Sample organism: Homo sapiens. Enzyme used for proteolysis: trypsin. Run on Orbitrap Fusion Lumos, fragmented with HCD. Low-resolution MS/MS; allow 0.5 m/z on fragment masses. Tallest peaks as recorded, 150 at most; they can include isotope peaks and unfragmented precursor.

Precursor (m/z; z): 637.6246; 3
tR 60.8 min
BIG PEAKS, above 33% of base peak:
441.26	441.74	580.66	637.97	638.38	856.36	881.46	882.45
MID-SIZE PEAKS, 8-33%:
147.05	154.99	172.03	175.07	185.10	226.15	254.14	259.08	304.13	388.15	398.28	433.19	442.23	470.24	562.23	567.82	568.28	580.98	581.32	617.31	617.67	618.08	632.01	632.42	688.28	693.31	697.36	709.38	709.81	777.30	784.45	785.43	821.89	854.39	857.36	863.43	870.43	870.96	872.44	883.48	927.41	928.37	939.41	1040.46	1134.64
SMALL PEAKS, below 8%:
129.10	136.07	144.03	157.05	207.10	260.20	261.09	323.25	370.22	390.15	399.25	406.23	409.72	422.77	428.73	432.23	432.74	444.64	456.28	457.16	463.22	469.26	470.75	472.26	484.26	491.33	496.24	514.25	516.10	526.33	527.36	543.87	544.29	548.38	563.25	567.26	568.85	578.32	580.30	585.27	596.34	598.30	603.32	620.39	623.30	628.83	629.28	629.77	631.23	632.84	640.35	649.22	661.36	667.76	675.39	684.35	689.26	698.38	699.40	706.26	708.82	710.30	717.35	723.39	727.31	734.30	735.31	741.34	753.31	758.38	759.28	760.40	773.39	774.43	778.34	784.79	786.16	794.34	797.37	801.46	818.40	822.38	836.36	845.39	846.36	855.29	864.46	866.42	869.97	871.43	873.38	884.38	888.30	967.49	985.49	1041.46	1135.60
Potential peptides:
1. (carb)-MEEESGAPGVPSGNGAPGPK: 85%
Modifications: carbamylation on the N-terminus | Theoretical neutral mass: 1909.8476 Da | Error: +2.3 ppm | Intensity explained: 36% | Bond coverage: 14 of 19 | Source protein: Heterogeneous nuclear ribonucleoprotein M (HNRNPM, P52272) | Protein's organism: Homo sapiens | Observed mass: 1909.852 Da | Order not shown by the fragments: P8-V10, P17-K20
Marked peaks: y4 (398.28), y5 (469.26), y6 (526.33), y7 (640.35), y8 (697.36), y9 (784.45), y10 (881.46), y10++ (441.26), y13 (1134.64), y13++ (567.82), y16++ (675.39), b1 (175.07), b2 (304.13), b3 (433.19), b4 (562.23), b5 (649.22), b6 (706.26), b7 (777.30), b14++ (693.31), y2-H2O (226.15), y10-H2O (863.43), b6-H2O (688.28), b7-H2O (759.28), b8-H2O (856.36), a1 or y1 (147.05), y4 13C (399.25), b4 13C (563.25), b6-H2O 13C (689.26), y8 13C (698.38), b7-H2O 13C (760.40), b7 13C (778.34), b8-H2O 13C (857.36), y10 13C (882.45), y13 13C (1135.60)